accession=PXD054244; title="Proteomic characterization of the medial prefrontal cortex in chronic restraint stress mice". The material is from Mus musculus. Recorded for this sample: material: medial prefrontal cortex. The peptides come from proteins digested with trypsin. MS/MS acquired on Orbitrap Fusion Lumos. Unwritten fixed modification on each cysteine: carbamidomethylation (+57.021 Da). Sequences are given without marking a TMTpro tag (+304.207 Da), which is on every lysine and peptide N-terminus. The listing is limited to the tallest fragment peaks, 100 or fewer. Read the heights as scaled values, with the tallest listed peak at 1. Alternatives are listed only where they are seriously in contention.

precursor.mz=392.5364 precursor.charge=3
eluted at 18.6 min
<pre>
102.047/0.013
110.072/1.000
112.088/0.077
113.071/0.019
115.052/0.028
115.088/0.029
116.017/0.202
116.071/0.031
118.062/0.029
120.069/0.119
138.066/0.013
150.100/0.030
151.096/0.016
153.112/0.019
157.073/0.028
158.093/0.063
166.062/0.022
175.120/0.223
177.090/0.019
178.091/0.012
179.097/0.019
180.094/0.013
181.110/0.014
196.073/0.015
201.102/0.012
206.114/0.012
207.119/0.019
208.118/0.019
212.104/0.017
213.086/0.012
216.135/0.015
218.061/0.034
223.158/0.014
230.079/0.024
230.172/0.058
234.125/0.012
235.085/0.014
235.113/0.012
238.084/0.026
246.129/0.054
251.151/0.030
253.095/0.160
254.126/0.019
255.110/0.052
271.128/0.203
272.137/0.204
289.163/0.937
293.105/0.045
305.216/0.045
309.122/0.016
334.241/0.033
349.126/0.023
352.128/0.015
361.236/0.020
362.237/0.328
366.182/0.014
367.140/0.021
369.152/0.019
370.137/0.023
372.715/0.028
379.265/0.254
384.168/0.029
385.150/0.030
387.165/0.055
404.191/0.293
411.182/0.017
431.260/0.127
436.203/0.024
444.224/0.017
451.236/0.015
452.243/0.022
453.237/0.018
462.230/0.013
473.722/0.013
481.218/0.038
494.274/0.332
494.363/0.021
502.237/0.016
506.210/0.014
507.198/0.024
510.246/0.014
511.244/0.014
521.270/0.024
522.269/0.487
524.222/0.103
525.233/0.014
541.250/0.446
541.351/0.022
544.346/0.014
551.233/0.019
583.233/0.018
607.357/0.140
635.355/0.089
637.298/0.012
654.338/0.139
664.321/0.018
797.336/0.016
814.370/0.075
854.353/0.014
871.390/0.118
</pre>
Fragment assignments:
ion	m/z
y1	175.12
y2	289.16
y3	404.19
y4	541.25
y4²⁺	271.13
y5	654.34
y6	814.37
b1	362.24
b2	522.27
b3	635.36
b5²⁺	444.22
y1-NH3	158.09
y2-NH3	272.14
y3-NH3	387.17
y4-NH3	524.22
y6-NH3	797.34
a1	334.24
a2	494.27
a3	607.36
int. IH-CO	223.16
int. DN	230.08
int. IH	251.15
int. HD	253.10
int. IHD	366.18
int. HDN	367.14
int. CIH	411.18
H immonium	110.07
R-NH3 immonium	112.09
tag ion	305.22
First choice: GCIHDNR
How sure: firm
Modified residues: only the fixed ones
Calculated mass: 1174.5838 Da
Precursor error: +3.0 ppm
Bonds covered: 6 of 6
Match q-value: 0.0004
Precursor neutral mass: 1174.587 Da
Order not shown by the fragments: none